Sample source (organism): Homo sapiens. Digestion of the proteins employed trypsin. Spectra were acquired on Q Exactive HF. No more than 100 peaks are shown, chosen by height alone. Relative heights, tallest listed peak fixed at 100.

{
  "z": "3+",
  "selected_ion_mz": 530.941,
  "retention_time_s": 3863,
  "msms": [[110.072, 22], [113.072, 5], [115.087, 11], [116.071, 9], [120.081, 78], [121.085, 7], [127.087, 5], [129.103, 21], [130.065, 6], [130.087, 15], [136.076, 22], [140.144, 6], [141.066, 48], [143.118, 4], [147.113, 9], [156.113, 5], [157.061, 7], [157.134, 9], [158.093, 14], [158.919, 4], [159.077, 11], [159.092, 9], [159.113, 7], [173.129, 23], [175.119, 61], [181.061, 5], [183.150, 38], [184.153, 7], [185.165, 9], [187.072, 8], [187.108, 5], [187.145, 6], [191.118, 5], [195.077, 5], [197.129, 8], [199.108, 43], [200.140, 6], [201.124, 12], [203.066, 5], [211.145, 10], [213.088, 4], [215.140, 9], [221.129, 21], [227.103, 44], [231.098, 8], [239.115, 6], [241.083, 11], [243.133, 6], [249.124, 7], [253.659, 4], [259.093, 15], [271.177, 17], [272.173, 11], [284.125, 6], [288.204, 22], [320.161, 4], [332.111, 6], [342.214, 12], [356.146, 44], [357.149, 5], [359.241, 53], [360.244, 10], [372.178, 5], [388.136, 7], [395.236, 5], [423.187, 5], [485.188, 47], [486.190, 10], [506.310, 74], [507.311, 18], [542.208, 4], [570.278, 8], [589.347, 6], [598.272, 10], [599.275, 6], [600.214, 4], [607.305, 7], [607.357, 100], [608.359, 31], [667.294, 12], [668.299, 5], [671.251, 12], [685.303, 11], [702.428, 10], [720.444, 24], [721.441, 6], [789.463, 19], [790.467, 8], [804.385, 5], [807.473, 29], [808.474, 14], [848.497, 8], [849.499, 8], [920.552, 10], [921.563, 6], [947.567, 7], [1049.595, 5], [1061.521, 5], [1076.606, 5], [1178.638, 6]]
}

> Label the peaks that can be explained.
Imm-F 120.08, Imm-F isotope 121.09, y1-NH3 158.09, a2 159.08, int LS-CO 173.13, y1 175.12, b2 187.07, int LT-CO 187.15, int LT-H2O 197.13, int PE-CO 199.11, int LS 201.12, int DP 213.09, int LT 215.14, int TF-CO 221.13, int PE 227.10, int EE-CO 231.10, int EE-H2O 241.08, int EL 243.13, int TF 249.12, y4^2+ 253.66, int EE 259.09, y2-NH3 271.18, b3 284.13, y2 288.20, int TFA 320.16, y3-NH3 342.21, int PEE 356.15, int PEE isotope 357.15, y3 359.24, y3 isotope 360.24, int EEL 372.18, int EEE 388.14, y7-H2O^2+ 395.24, int PEEE 485.19, int PEEE isotope 486.19, y4 506.31, y4 isotope 507.31, b5 542.21, y5-H2O 589.35, int PEEEL 598.27, int PEEEL isotope 599.28, y5 607.36, y5 isotope 608.36, b6 671.25, int PEEELS 685.30, y6-H2O 702.43, y6 720.44, y6 isotope 721.44, y7-H2O 789.46, y7-H2O isotope 790.47, y7 807.47, y7 isotope 808.47, y8 920.55, y8 isotope 921.56, y9 1049.60, y10 1178.64

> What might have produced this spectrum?
ADPEEELSLTFALR, 99%

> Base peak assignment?
m/z 607.357 is due to y5, that is, the last 5 residues (TFALR), charge 1+.

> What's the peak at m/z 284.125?
At m/z 284.125 the ion is b3, which denotes the first 3 residues (ADP), charge 1+.